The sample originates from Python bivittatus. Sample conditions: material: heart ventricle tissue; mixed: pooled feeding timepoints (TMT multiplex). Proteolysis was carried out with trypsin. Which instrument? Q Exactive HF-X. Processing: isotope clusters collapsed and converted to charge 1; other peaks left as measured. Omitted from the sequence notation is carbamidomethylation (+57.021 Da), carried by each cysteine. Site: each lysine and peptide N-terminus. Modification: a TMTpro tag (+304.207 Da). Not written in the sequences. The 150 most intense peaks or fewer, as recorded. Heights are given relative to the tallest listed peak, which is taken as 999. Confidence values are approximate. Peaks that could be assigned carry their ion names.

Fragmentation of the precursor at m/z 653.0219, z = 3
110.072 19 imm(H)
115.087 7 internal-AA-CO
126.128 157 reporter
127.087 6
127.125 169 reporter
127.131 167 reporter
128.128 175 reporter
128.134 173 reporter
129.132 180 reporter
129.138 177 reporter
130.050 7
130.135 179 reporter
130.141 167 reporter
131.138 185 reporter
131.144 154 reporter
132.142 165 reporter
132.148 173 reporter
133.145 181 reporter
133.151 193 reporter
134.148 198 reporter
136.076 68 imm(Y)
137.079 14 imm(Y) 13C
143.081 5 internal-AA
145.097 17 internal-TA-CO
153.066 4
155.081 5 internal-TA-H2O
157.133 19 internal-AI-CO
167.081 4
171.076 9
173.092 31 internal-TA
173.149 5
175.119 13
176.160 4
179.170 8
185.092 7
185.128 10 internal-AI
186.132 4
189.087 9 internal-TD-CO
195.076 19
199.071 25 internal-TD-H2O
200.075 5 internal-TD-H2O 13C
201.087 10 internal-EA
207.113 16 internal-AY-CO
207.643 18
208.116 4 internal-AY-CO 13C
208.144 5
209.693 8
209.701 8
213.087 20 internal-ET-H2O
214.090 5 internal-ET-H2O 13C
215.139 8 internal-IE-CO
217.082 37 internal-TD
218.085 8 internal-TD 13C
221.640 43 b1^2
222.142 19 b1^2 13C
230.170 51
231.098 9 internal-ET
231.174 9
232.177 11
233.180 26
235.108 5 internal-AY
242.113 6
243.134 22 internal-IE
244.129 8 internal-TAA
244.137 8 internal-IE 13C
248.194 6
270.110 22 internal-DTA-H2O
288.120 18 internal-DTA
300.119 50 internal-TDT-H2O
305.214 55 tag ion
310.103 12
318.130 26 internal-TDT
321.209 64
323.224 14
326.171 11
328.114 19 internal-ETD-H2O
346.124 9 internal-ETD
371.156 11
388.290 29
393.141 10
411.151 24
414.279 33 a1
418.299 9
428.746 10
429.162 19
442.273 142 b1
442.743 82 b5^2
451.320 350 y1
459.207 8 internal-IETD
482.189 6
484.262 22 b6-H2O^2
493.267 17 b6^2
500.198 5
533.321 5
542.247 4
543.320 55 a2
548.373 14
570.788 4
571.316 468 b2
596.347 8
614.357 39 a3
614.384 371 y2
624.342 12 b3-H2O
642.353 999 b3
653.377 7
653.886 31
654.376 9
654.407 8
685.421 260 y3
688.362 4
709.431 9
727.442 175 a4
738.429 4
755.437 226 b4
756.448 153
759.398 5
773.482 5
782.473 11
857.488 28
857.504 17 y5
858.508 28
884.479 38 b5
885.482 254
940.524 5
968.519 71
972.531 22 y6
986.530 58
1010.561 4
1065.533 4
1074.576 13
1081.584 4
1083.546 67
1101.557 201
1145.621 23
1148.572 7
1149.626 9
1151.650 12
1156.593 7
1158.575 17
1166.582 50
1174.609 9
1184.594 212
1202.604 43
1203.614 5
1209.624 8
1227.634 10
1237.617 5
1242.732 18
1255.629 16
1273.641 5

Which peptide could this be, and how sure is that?
HEAIETDTAAYK
ID confidence: 99%

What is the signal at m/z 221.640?
The m/z 221.640 peak is b1^2, meaning the first residue (H), charge 2+.